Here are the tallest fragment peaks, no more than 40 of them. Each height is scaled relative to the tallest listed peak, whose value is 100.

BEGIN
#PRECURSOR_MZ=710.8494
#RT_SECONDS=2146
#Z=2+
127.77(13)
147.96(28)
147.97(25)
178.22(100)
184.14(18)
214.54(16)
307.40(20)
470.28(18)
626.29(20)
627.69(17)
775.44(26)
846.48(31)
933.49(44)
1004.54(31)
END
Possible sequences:
1. EGTEASASK[+114.0429]GLEK (70%)
2. EGTEASASKGLEK[+114.0429] (20%)
Too few site-determining ions to place the modification firmly.
From protein: Signal peptide peptidase (HM13, Q8TCT9) | Location: 362-374 | Species: Homo sapiens | Observed mass: 1419.684 Da
Annotated peaks (best match): {"y6": 775.44, "y7": 846.48, "y8": 933.49, "y9": 1004.54}

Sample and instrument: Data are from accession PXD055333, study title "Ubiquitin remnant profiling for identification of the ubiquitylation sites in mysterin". The sample originates from Homo sapiens. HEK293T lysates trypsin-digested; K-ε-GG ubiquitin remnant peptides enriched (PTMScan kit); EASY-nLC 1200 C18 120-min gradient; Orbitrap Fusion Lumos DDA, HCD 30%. Sample details: strain: HEK293T; material: cells; genotype: mysterin RZ finger mutant (H4509A) overexpression; extract: K-ε-GG ubiquitin remnant peptide enrichment. Digested with trypsin. Recorded with HCD fragmentation (instrument: Orbitrap Fusion Lumos).